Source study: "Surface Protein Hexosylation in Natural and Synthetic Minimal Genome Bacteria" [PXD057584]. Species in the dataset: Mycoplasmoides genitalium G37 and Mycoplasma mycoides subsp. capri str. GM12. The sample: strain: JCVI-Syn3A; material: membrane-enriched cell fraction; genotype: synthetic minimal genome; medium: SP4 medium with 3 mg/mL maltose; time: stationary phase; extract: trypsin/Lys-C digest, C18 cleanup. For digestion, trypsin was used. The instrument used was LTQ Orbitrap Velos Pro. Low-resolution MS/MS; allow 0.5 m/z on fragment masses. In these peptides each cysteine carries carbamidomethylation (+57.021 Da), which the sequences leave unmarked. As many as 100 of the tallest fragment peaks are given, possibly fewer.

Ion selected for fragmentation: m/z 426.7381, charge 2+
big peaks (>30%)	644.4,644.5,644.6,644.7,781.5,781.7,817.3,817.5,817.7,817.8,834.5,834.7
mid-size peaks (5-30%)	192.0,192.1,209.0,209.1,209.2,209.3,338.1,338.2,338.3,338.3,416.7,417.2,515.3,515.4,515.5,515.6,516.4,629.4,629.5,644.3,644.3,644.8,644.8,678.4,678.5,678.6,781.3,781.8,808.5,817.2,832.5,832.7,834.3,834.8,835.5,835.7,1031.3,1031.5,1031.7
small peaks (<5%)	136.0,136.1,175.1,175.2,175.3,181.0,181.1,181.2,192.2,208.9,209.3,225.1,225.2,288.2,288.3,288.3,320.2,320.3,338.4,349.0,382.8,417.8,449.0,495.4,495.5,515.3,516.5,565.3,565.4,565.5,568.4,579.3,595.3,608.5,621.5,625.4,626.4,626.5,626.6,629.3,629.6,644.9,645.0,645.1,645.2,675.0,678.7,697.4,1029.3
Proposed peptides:
  AHEQVIR [highly likely]
PTMs: none
Chemical formula: C36H61N13O11
Calculated monoisotopic mass: 851.4613 Da
Mass error: +0.3 ppm
Intensity explained: 18%
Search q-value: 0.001
Protein: Large ribosomal subunit protein bL20 (rplT, Q6MU20)
Location: 37-43
Observed mass: 851.462 Da
Fragment assignments:
| m/z | ion |
|---|---|
| 175.2 | y1 |
| 181.1 | a2 |
| 209.2 | b2 |
| 288.3 | y2 |
| 320.3 | b3-18 |
| 338.3 | b3 |
| 515.4 | y4 |
| 565.4 | b5 |
| 626.5 | y5-18 |
| 644.5 | y5 |
| 678.5 | b6 |
| 781.7 | y6 |